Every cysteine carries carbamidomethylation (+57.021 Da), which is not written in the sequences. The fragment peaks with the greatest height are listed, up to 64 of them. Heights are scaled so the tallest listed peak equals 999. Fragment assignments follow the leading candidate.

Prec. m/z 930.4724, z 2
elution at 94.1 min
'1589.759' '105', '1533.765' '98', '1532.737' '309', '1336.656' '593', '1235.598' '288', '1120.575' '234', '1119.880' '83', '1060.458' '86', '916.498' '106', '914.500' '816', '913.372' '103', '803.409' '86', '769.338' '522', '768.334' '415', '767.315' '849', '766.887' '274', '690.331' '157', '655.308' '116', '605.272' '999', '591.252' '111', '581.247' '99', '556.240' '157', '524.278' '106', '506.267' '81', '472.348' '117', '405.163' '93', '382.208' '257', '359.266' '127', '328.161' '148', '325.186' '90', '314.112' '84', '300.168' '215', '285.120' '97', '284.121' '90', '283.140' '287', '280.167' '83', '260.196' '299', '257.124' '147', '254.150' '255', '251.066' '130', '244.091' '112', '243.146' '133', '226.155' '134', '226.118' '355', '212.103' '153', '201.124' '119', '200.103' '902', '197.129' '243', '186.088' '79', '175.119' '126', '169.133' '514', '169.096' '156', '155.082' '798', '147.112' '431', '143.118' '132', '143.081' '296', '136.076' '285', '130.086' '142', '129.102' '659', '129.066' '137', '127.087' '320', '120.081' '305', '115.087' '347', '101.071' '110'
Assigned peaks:
147.112  y1 +K
260.196  y2 +L
359.266  y3 +V
472.348  y4 +L
1120.575  y9
1235.598  y10 +D
1336.656  y11 +T
766.887  y13(2+) +PV
143.081  b2 +AA
200.103  b3 +G
328.161  b5 +AG
524.278  b7 +PV
129.102  y1-18
130.086  y1-17
914.500  y7-18
506.267  b7-18
115.087  a2
300.168  a5
186.088  GAG internal
226.118  AGP internal
254.150  GPV internal
257.124  AGAG internal
283.140  GAGP internal
325.186  AGPV internal
405.163  TDST internal
ID: AAGAGPVTDSTW(ox)EELVLK
Confidence in the match: 0.60
Measured neutral mass: 1858.930 Da

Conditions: The material is from Chlorella vulgaris. Conditions of this sample: material: whole cells; treatment: spark discharge; extract: pellet; time: directly processed. Proteolysis: trypsin. Measured on Q Exactive (HCD).